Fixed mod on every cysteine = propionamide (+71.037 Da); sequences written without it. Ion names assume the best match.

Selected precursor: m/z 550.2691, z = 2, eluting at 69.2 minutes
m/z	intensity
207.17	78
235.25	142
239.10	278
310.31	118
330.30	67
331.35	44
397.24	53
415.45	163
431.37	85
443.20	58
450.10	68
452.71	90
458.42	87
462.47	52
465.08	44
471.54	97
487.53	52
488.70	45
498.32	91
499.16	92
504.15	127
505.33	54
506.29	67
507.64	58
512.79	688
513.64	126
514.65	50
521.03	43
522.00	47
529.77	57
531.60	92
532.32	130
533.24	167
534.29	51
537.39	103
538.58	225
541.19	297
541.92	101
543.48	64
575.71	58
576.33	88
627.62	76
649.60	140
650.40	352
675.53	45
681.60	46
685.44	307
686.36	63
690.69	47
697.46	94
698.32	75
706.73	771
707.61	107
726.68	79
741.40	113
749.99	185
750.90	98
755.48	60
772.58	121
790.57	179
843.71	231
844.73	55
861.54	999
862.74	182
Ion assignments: 310.31 [y3], 685.44 [y6], 415.45 [b4], 627.62 [b6], 790.57 [b7], 861.54 [b8], 772.58 [b7-H2O or y7], 686.36 [y6 iso1], 862.74 [b8 iso1]
Candidate: LTISPDYAYG - 0.99
Mods: none | Formula: C51H74N10O17 | Calculated mass: 1098.5233 Da | Explained intensity: 25% | Backbone bonds with an ion: 4 of 9 | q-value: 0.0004 | Specificity: one end was not made by the enzyme

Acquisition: Biological source: Homo sapiens. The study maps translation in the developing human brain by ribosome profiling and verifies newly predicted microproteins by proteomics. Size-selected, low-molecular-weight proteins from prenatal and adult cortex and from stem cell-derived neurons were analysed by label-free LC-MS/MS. The sample: material: neurons. The digesting enzyme was trypsin. Instrument used: LTQ Orbitrap Velos. Fragmentation used: CID. Expect fragment mass errors of up to 0.5 m/z.